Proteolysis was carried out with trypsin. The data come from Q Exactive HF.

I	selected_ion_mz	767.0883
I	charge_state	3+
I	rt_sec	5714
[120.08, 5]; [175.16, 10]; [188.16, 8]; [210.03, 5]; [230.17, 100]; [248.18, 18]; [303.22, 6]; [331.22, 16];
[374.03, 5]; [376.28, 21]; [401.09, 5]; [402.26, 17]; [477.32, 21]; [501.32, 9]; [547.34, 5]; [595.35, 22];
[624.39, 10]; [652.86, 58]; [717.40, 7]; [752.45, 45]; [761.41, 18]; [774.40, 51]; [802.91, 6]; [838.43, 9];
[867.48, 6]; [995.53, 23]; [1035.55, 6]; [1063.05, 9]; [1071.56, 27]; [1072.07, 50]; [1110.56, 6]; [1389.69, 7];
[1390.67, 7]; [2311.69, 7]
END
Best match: (tmt)-TAVSEK(tmt)DDQDGAFTK(tmt)
Probability correct: 99%
PTMs: a TMT 6/10/11-plex tag on the N-terminus, a TMT 6/10/11-plex tag on K6 and a TMT 6/10/11-plex tag on K15
Molecular formula: C91[13C]12H166N21[15N]3O34
Precursor error: +5.2 ppm
Share of listed intensity explained: 73%
Bonds covered: 12 of 14
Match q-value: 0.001
Cleavage: one end was not made by the enzyme
Residues the ladder does not order: S4-E5, K6-D7
Annotation: 230.17 -> whole tag, 652.86 -> b8++, 774.40 -> b10++, 752.45 -> y5, 995.53 -> y7, 595.35 -> b7++, 376.28 -> y1, 477.32 -> y2, 761.41 -> prec-NH3+++, 402.26 -> b2, 331.22 -> b1, 624.39 -> y3, 838.43 -> b12++, 501.32 -> b3, 717.40 -> b5, 802.91 -> b11++, 1110.56 -> y8, 867.48 -> y6, 303.22 -> a1, 120.08 -> immonium F